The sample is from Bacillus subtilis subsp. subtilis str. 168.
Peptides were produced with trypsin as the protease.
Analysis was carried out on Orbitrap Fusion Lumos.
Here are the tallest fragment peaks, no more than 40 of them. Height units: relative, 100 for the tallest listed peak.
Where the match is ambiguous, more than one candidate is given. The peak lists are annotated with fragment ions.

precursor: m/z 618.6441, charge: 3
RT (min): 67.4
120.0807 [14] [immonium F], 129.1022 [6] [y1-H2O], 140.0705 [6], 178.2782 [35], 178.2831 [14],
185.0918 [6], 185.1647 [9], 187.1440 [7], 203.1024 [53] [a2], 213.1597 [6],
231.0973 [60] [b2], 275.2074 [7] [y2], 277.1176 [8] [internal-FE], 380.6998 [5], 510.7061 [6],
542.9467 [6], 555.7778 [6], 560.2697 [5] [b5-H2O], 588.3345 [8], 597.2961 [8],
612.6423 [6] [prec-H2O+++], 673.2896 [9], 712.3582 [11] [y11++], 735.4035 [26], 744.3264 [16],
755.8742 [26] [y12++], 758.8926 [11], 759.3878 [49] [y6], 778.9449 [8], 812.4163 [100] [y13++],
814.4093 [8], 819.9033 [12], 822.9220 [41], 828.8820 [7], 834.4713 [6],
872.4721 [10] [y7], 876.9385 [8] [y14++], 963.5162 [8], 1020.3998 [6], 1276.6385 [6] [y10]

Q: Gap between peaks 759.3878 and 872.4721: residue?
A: A residue mass of 113.0841, that of leucine or isoleucine (L/I), matches the observed gap of 113.0843.

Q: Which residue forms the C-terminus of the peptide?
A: Lysine, i.e. K.

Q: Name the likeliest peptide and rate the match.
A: TELSFFEQLPEEEKK (0.99)